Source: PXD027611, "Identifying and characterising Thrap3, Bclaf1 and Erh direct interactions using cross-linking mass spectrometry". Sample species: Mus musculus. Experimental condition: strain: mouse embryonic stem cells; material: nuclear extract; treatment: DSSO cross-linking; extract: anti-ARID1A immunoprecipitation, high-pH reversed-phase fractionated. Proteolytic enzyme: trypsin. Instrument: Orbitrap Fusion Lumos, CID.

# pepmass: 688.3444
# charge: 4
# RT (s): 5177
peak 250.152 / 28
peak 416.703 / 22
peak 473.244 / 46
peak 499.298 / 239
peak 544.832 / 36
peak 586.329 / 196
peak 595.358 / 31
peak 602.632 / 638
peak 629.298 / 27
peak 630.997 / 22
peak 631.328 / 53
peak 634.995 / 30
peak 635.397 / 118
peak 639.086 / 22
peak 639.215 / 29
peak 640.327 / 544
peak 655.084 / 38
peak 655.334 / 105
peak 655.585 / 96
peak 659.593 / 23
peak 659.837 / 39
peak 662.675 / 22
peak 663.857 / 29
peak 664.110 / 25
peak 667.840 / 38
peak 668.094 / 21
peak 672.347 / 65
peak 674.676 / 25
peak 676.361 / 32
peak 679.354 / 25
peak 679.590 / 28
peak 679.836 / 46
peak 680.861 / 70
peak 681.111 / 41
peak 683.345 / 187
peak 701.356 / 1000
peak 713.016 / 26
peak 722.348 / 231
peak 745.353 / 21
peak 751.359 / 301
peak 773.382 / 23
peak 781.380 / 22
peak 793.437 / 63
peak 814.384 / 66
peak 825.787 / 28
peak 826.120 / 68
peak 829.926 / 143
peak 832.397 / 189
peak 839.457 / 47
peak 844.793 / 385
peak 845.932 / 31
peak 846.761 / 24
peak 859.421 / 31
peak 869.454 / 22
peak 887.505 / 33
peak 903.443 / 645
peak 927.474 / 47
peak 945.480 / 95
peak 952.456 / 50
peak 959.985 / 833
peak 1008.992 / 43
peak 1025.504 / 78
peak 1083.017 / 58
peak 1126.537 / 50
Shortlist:
1) DPGEVRPDITHQSLLM(+15.99)LMDSPLNR, probability 90%
PTMs: oxidation on M16 | Elemental formula: C116H192N34O39S2 | Calculated mass: 2749.3527 Da | Error: -1.5 ppm | Share of listed intensity explained: 71% | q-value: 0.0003 | Residues whose order the peaks leave open: D1-P2, G3-L14, P21-N23
Ions assigned: 701.356: y6 | 959.985: b17++ | 903.443: b16++ | 602.632: b16+++ | 640.327: b17+++ | 499.298: y4 | 722.348: b19+++ | 586.329: y5 | 832.397: y7 | 683.345: y6-H2O | 829.926: b15++ | 945.480: y8 | 1025.504: b18++ | 814.384: y7-H2O | 672.347: prec-CH4SO++++ | 1083.017: b19++ | 1126.537: b20++ | 927.474: y8-H2O | 473.244: y8++ | 859.421: b23+++ | 250.152: y4++ | 846.761: y22+++ | 773.382: b14++ | 416.703: y7++